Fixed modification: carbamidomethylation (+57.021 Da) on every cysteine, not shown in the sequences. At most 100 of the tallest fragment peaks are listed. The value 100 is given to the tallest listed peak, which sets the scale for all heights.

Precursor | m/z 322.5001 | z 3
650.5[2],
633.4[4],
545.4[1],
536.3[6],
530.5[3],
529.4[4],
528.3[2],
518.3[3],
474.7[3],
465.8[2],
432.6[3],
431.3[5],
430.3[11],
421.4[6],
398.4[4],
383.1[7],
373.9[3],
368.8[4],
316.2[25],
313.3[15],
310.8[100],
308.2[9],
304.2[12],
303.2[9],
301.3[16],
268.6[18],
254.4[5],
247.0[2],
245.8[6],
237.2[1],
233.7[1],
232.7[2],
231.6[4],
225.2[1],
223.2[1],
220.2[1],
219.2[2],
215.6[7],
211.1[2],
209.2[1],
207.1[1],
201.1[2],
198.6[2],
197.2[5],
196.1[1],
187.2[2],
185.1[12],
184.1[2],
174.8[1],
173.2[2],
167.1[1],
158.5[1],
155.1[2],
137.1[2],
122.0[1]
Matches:
1) IHGLDNMR(+10) 0.98
Molecular formula: C33[13C]6H66N10[15N]4O12S
Cleavages seen: 5 of 7
Species: Staphylococcus aureus
Annotated peaks: 185.1 y1, 211.1 b4++, 268.6 b5++, 308.2 b3, 316.2 y2, 421.4 b4, 430.3 y3, 518.3 b5-H2O, 528.3 y4-NH3, 536.3 b5

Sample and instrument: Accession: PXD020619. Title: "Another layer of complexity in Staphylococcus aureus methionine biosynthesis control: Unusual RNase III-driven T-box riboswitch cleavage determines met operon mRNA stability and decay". The sample was taken from Staphylococcus aureus subsp. aureus str. Newman. Conditions of this sample: strain: Newman; material: cells; medium: chemically defined medium without methionine; treatment: methionine addition after methionine deprivation; dose: 10 mM methionine. Cleaved with trypsin. Fragments were measured at unit resolution, so match them within 0.5 m/z.